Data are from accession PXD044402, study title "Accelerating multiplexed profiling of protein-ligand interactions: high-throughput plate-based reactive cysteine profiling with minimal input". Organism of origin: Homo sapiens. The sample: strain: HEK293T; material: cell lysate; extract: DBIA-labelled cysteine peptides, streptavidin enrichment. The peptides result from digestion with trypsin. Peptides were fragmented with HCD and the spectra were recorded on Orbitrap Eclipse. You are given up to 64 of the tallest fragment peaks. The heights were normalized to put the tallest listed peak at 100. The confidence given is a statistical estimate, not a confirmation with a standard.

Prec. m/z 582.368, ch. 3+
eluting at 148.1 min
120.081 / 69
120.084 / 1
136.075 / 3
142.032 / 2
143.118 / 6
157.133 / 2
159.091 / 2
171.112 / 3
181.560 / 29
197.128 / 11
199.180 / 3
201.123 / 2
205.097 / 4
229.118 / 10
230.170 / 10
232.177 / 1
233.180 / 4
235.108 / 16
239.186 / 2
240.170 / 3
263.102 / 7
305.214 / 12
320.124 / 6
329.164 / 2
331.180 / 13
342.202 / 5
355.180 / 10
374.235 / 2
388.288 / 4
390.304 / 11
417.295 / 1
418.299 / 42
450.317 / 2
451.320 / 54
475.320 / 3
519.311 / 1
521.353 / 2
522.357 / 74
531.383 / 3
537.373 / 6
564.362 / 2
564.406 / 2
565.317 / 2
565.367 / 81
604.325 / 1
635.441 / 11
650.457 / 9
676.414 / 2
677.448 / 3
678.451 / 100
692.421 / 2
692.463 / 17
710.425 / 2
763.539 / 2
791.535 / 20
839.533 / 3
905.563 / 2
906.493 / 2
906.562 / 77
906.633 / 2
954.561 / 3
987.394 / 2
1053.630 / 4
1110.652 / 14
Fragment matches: 451.320 is y1 +K[TMTpro], 522.357 is y2 +A, 635.441 is y3 +L, 692.463 is y4 +G, 839.533 is y5 +F, 954.561 is y6 +D, 418.299 is b1 +[TMTpro]-L, 565.367 is b2 +F, 678.451 is b3 +L, 791.535 is b4 +I, 906.562 is b5 +D, 1053.630 is b6 +F, 1110.652 is b7 +G, 390.304 is a1, 537.373 is a2, 650.457 is a3, 763.539 is a4, 143.118 is internal GL-CO, 171.112 is internal GL, 201.123 is internal ID-CO, 205.097 is internal FG, 229.118 is internal ID, 235.108 is internal DF-CO, 263.102 is internal DF, 320.124 is internal DFG, 342.202 is internal LID, 120.081 is Imm-F, 305.214 is whole tag
Suggested sequence: [TMTpro]-LFLIDFGLAK[TMTpro]
Probability correct: 0.99
PTMs: a TMTpro tag on the N-terminus and a TMTpro tag on K10; Elemental formula: C73[13C]14H139N13[15N]4O19; Monoisotopic mass: 1744.0784 Da; Cleavages seen: 9 of 9; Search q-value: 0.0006